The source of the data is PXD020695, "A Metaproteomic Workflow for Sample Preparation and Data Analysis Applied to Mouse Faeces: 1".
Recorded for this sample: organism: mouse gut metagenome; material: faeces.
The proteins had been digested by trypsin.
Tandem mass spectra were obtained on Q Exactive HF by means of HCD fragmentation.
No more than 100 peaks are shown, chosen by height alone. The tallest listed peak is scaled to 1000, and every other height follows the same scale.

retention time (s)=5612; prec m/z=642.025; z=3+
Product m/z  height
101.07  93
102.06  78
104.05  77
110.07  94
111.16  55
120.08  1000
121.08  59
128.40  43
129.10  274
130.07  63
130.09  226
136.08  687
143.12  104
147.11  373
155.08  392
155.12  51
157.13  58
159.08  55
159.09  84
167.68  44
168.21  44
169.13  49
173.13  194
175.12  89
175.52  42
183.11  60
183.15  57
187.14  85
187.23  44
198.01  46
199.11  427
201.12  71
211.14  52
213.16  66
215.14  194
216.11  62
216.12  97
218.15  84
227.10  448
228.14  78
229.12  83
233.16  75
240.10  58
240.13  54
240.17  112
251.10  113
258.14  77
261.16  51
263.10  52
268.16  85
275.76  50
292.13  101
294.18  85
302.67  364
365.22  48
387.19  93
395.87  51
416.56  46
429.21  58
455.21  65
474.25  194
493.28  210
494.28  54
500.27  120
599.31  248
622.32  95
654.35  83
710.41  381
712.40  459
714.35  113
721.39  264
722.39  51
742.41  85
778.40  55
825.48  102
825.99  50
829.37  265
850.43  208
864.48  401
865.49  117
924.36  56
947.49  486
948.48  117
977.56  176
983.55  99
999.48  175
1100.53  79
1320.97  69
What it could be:
- KEEIPLPGLPEVEFQAK (prob. 90%)
Mods: none | Chemical formula: C89H142N20O27 | Calculated mass: 1923.0353 Da | Backbone bonds with an ion: 12 of 16 | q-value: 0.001 | Observed mass: 1923.053 Da | Stretches of unproven order: K1-E2, P5-L6, P7-G8, F14-Q15
Peak identities: 101.07 = immonium Q, 102.06 = immonium E, 120.08 = immonium F, 121.08 = immonium F isotope, 129.10 = y1-H2O, 130.09 = y1-NH3, 147.11 = y1, 201.12 = y2-NH3, 218.15 = y2, 240.13 = b2-H2O, 258.14 = b2, 268.16 = int. LPG, 365.22 = int. PLPG, 387.19 = b3, 455.21 = int. PEVE, 474.25 = y8 2+, 493.28 = y4, 494.28 = y4 isotope, 500.27 = b4, 599.31 = y11-NH3 2+, 622.32 = y5, 710.41 = b6, 721.39 = y6, 722.39 = y6 isotope, 850.43 = y7, 864.48 = b8, 865.49 = b8 isotope, 947.49 = y8, 948.48 = y8 isotope, 977.56 = b9